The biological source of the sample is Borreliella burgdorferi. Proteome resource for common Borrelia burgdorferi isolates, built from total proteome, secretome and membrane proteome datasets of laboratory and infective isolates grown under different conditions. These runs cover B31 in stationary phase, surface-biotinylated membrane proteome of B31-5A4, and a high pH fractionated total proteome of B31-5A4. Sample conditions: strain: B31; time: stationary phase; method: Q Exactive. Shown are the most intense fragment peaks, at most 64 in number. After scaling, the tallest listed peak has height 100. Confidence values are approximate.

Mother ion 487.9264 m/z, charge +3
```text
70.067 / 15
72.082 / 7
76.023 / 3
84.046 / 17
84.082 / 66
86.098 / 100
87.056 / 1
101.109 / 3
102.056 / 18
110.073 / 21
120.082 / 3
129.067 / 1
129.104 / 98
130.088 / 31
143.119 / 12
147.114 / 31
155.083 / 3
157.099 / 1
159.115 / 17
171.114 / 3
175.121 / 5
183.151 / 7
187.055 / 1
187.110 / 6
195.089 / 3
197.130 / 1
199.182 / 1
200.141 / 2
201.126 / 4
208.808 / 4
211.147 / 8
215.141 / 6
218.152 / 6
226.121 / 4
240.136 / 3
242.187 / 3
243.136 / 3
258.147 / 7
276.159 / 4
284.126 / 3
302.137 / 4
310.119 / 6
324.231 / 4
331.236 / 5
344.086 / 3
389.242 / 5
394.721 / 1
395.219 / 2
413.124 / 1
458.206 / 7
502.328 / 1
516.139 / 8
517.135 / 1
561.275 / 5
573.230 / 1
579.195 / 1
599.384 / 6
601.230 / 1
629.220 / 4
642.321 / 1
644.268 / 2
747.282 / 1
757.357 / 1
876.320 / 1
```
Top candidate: no reliable match
Observed mass: 1460.757 Da